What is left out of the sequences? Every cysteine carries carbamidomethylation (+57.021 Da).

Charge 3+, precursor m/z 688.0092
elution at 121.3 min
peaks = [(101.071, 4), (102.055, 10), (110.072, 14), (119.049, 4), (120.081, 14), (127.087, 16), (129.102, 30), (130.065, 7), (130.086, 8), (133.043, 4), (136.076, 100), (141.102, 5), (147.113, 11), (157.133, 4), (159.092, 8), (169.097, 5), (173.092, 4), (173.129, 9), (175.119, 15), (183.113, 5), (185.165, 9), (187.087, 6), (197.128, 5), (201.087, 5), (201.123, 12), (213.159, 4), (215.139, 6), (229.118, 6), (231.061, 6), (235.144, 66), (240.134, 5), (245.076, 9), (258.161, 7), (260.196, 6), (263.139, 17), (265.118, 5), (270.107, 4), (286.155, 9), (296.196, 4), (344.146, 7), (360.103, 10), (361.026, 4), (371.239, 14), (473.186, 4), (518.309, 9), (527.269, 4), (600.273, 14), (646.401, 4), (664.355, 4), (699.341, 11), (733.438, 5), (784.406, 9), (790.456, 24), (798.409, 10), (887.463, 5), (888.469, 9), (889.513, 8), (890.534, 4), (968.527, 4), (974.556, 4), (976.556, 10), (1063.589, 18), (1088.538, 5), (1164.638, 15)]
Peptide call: YVLDDEYTSSVGSKFPVR - 0.99
Formula: C93H140N22O31; Calculated monoisotopic mass: 2061.0055 Da; Error: +0.1 ppm; Backbone bonds with an ion: 11 of 17; Taxon: Homo sapiens; Measured neutral mass: 2061.006 Da; Order not fixed by the main ion series: Y1-V2, L3-E6, S10-V11, P16-V17
Ion assignments: immonium E = 102.06; immonium F = 120.08; immonium Y = 136.08; y1 = 175.12; int VL-CO = 185.17; int PV = 197.13; int LD-CO = 201.12; int VL = 213.16; int LD = 229.12; int DD = 231.06; a2 = 235.14; int DE = 245.08; b2 = 263.14; int YT = 265.12; int LDD = 344.15; int DDE = 360.10; y3 = 371.24; int LDDE = 473.19; y4 = 518.31; y5 = 646.40; y12^2 = 664.36; y6 = 733.44; y7 = 790.46; y9 = 976.56; y10 = 1063.59; y11 = 1164.64

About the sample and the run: Organism(s): Homo sapiens. Sample conditions: material: peripheral blood mononuclear cells; treatment: inflammatory stimulation plus dexamethasone; extract: cytoplasmic proteins. Digestion enzyme: trypsin. The method of fragmentation was HCD.